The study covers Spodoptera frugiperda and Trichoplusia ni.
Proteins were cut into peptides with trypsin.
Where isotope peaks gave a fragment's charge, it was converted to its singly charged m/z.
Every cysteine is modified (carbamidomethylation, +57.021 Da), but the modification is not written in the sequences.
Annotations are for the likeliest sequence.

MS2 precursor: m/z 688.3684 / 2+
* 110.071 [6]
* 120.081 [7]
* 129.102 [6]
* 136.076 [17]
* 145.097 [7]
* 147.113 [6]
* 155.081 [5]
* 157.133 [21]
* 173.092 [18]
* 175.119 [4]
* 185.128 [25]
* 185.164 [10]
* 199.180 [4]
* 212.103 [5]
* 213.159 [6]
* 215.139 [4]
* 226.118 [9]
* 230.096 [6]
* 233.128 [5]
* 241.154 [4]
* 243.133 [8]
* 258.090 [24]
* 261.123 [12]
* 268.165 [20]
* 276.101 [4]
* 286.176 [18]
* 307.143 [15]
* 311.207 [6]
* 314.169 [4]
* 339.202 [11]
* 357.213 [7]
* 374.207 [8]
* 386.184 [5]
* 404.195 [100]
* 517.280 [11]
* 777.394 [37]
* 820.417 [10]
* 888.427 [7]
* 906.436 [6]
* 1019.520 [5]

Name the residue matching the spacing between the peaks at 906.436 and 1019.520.
That is a gap of 113.084, so it matches leucine or isoleucine (L/I) (residue mass 113.084).

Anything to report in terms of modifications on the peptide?
No modification to report.

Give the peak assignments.
129.102 = y1-H2O, 136.076 = Y immonium, 145.097 = internal AT-CO, 147.113 = y1, 155.081 = internal AT-H2O, 157.133 = a2, 173.092 = internal AT, 185.128 = b2, 215.139 = internal LE-CO, 230.096 = internal PC-CO, 233.128 = internal PY-CO, 243.133 = internal LE, 258.090 = internal PC, 261.123 = internal PY, 268.165 = b3-H2O, 286.176 = b3, 307.143 = y2, 314.169 = internal ALE, 339.202 = b4-H2O, 357.213 = b4, 374.207 = internal PYL, 386.184 = y3-H2O, 404.195 = y3, 517.280 = y4, 777.394 = y6, 888.427 = y7-H2O, 906.436 = y7, 1019.520 = y8

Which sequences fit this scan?
LATALEPYLPCK (confidence 0.99)

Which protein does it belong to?
Protein-lysine N-methyltransferase SMYD4 (LOC118271784, A0A9R0D7W6, Spodoptera frugiperda), residues 607 to 618 (shared; other genes: 1).